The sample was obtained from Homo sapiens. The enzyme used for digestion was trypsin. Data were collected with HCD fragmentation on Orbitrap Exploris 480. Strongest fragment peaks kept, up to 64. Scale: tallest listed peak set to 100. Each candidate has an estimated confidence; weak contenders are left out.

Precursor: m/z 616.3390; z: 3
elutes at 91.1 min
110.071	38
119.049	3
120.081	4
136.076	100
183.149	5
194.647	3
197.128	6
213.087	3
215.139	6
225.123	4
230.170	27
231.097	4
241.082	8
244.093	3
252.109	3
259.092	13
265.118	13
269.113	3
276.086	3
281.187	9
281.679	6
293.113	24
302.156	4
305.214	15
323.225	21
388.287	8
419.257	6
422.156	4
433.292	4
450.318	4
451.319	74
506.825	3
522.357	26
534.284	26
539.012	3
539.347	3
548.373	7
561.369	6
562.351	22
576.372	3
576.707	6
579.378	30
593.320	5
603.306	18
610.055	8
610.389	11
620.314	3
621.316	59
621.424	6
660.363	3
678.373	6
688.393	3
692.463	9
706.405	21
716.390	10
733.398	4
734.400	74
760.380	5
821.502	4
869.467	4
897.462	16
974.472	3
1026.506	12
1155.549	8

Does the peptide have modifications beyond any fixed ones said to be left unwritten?
Yes, the peptide carries a TMTpro tag on the N-terminus and a TMTpro tag on K10.

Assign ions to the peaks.
451.319: y1+ | 579.378: y2+ | 692.463: y3+ | 821.502: y4+ | 419.257: b1+ | 534.284: b2+ | 621.316: b3+ | 734.400: b4+ | 897.462: b5+ | 1026.506: b6+ | 1155.549: b7+ | 561.369: y2-H2O+ | 562.351: y2-NH3+ | 281.679: y2-NH3++ | 603.306: b3-H2O+ | 716.390: b4-H2O+ | 593.320: a3+ | 706.405: a4+ | 869.467: a5+ | 231.097: internal EE-CO | 241.082: internal EE-H2O | 259.092: internal EE | 265.118: internal YE-CO | 293.113: internal YE | 422.156: internal YEE | 136.076: imm Y | 305.214: intact tag

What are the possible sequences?
(tmtpro)-NDSIYEELQK(tmtpro)
Estimated confidence: near certain

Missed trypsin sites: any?
Zero missed sites.